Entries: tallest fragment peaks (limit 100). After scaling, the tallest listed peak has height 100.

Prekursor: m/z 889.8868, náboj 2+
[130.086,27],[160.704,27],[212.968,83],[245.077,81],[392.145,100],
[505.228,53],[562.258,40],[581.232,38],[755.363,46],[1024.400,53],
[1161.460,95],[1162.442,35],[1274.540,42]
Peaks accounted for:
* 562.258 = y4
* 1024.400 = y8
* 1161.460 = y9
* 581.232 = y9 2+
* 1274.540 = y10
* 245.077 = b2
* 392.145 = b3
* 505.228 = b4
* 755.363 = b6
* 130.086 = y1-NH3
Sequences that fit:
#1 DEFLLHMSEDNWDK	0.90
Bond coverage: 6 of 13
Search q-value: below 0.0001
Organism: Bos taurus
Residues whose order the peaks leave open: D1-E2, M7-D10, N11-K14

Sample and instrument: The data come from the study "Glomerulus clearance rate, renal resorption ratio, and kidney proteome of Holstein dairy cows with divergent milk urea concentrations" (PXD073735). Organism of origin: Bos taurus. Sample conditions: strain: German Holstein; material: kidney cortex and medulla; medium: total mixed ration, 15% crude protein. Proteolytic enzyme: trypsin. The spectra were recorded on Q Exactive HF.